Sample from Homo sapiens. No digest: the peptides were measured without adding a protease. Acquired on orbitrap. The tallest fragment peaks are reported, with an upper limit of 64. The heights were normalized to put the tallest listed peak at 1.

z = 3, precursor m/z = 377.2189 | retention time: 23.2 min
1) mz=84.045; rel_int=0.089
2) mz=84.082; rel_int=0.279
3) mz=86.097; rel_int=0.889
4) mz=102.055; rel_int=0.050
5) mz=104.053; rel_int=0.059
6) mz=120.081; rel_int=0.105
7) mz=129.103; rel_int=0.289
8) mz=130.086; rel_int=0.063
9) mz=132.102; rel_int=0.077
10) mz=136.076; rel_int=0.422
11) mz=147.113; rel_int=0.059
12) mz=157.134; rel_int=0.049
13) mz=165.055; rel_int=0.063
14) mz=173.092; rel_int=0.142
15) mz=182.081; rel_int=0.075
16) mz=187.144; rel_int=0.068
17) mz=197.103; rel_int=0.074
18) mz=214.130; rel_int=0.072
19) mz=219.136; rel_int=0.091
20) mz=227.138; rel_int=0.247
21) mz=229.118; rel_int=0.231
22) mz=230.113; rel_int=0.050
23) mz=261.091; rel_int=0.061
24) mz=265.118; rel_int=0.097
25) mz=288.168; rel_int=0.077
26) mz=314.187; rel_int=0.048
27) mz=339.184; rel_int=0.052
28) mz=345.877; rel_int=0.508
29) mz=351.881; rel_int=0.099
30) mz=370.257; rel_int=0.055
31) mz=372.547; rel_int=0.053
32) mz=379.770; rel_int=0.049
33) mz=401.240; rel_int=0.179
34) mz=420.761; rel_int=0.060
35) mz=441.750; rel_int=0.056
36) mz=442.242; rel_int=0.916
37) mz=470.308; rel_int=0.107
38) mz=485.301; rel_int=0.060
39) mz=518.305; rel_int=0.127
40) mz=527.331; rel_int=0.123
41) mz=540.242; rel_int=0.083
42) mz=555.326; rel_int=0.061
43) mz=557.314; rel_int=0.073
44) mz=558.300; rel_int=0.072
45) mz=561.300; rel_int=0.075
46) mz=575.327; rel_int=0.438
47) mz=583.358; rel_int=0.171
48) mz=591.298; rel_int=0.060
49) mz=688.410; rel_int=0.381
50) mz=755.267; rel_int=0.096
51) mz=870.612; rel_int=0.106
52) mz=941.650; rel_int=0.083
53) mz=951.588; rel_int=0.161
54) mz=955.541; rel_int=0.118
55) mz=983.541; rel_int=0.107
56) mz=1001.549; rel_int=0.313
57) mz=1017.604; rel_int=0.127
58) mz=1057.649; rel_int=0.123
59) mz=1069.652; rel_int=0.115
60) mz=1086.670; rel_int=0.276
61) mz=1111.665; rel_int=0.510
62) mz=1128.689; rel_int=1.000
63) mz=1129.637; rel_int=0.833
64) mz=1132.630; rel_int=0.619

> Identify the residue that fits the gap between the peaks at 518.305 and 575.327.
The spacing of 57.022 matches glycine (G), whose residue mass is 57.021.

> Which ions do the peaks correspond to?
147.11 [y1], 518.31 [y4], 575.33 [y5], 288.17 [y5²⁺], 688.41 [y6], 214.13 [b2], 442.24 [b4], 555.33 [b5], 441.75 [b8²⁺], 983.54 [b9], 129.10 [y1-H2O], 130.09 [y1-NH3], 557.31 [y5-H2O], 558.30 [y5-NH3], 197.10 [b2-NH3], 527.33 [a5], 955.54 [a9], 84.08 [Imm-K-NH3], 86.10 [Imm-L/I]

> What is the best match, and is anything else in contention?
GRLDLGNRTK
Match confidence: 0.99

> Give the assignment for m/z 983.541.
Peak at m/z 983.541, assigned b9: the first 9 residues (GRLDLGNRT), charge 1+.

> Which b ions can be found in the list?
b2, b4, b5, b8 and b9.

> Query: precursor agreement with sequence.
The calculated m/z is 377.2194, so the error is -1.3 ppm.

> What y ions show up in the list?
y1, y4, y5 and y6.